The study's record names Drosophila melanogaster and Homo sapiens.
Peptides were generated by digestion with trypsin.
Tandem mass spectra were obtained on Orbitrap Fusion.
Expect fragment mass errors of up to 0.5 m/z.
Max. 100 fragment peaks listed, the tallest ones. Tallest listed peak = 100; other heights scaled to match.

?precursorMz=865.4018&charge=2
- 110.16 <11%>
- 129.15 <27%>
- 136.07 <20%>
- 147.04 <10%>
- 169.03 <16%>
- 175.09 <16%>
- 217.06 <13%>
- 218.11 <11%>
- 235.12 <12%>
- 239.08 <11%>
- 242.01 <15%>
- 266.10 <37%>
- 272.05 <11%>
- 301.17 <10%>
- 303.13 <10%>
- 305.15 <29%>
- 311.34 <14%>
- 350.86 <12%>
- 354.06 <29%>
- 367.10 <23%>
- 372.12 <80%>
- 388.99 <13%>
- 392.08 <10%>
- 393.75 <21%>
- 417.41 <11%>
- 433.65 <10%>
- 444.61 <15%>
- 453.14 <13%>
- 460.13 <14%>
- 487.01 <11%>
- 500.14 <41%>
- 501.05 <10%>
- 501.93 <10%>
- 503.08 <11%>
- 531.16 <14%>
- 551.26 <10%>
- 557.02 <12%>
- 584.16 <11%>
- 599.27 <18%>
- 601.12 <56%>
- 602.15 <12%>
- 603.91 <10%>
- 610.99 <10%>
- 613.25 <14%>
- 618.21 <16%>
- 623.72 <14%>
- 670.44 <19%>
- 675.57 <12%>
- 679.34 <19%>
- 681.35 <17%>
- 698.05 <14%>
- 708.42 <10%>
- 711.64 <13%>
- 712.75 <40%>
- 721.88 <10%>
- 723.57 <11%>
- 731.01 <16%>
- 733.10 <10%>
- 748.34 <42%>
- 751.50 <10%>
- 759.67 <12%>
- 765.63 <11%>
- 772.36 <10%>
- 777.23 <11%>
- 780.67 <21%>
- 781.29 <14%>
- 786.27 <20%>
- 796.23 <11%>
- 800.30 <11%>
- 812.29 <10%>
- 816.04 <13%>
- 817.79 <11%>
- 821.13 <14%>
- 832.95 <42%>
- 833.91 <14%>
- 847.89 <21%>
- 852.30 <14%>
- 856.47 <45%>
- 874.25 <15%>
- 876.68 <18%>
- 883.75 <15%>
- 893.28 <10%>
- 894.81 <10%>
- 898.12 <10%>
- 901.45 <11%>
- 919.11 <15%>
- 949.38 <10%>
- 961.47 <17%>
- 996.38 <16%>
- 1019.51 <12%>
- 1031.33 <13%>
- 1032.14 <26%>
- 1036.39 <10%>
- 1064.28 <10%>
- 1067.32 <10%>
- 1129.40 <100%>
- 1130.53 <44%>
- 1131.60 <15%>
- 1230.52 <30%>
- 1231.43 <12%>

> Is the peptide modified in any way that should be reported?
No, none.

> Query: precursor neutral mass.
The expression (m/z − 1.00728) × 2 evaluates to 1728.789 Da.

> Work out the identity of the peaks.
147.04 y1+ +K | 218.11 y2+ +A | 305.15 y3+ +S | 599.27 y5+ +YM | 961.47 y8+ +YQA | 1129.40 y10+ +PA | 1230.52 y11+ +T | 748.34 y13++ +HQ | 235.12 b2+ +AY | 372.12 b3+ +H | 500.14 b4+ +Q | 601.12 b5+ +T | 781.29 y7-NH3+ | 217.06 b2-H2O+ | 354.06 b3-H2O+ | 584.16 b5-NH3+ | 856.47 parent-H2O++ | 110.16 imm. H | 136.07 imm. Y | 501.05 b4+ isotope | 602.15 b5+ isotope | 1130.53 y10+ isotope | 1231.43 y11+ isotope

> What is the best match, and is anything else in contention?
- AYHQTPAYQAYMSAK	99%

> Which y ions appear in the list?
y1, y2, y3, y5, y8, y10, y11 and y13.